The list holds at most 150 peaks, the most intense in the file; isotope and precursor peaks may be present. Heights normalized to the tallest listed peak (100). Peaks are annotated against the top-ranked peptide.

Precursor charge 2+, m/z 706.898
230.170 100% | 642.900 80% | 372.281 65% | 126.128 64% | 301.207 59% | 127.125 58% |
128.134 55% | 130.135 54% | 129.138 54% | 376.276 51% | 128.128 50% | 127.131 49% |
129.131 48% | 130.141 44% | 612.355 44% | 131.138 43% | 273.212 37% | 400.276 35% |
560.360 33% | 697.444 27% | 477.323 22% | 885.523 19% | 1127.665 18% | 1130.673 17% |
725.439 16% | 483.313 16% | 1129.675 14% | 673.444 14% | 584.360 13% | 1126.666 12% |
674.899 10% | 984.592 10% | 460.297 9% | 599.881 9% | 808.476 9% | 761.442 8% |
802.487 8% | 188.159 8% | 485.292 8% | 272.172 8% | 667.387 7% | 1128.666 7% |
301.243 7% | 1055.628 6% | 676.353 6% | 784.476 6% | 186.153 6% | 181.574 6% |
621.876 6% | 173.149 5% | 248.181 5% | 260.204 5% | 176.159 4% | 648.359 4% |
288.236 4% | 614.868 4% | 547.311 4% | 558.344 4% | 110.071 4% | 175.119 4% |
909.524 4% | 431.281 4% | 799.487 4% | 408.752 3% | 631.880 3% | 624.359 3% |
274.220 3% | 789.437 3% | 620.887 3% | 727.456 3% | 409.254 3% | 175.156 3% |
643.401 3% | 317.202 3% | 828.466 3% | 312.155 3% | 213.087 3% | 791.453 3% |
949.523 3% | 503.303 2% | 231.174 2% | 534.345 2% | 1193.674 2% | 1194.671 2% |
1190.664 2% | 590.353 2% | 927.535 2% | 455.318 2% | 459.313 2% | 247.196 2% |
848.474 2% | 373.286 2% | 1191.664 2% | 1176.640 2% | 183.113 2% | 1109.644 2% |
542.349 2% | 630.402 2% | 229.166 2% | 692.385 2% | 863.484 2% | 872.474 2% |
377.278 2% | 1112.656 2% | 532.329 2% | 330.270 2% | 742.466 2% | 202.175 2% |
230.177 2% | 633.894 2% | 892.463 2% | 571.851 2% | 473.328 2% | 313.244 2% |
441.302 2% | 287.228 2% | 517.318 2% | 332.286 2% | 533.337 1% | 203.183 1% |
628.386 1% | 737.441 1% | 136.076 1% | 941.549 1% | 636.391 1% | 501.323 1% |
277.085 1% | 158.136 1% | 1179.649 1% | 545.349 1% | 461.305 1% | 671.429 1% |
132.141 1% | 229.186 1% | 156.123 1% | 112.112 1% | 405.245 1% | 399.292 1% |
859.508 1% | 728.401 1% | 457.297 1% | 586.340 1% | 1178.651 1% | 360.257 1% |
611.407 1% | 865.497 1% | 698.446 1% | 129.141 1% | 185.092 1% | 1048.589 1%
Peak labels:
- y1, 376.276
- y2, 477.323
- y3, 624.359
- y4, 737.441
- b1, 301.207
- b2, 400.276
- b3, 547.311
- b4, 676.353
- b5, 789.437
- y2-H2O, 459.313
- y2-NH3, 460.297
- y3-CH4SO, 560.360
- y4-CH4SO, 673.444
- y5-CH4SO, 802.487
- y5-H2O, 848.474
- y6-CH4SO, 949.523
- y7-CH4SO, 1048.589
- b3-CH4SO, 483.313
- b4-CH4SO, 612.355
- b5-CH4SO, 725.439
- b6-CH4SO, 872.474
- a1, 273.212
- a2, 372.281
- a4, 648.359
- a5, 761.442
- parent-CH4SO^2+, 674.899
- whole tag, 230.170
- tag reporter, 126.128
- tag reporter, 127.125
- tag reporter, 127.131
- tag reporter, 128.128
- tag reporter, 128.134
- tag reporter, 129.131
- tag reporter, 129.138
- tag reporter, 129.141
- tag reporter, 130.135
- tag reporter, 130.141
- tag reporter, 131.138
- tag reporter isotope, 132.141
- whole tag isotope, 231.174
- a2 isotope, 373.286
- y1 isotope, 377.278
Peptide call: [+229.1629]-AVM[+15.9949]EIM[+15.9949]TK[+229.1629] (99%)
Chemical formula: C55[13C]8H111N11[15N]2O18S2 | From protein: Endophilin-A1 (Sh3gl2, Q62420) | Location: 46-53 | Taxon: Mus musculus | Residues whose order the peaks leave open: none

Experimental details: The sample material stems from Mus musculus. Peptides were produced with trypsin as the protease. Instrument used: Orbitrap Eclipse. Fragmentation used: HCD.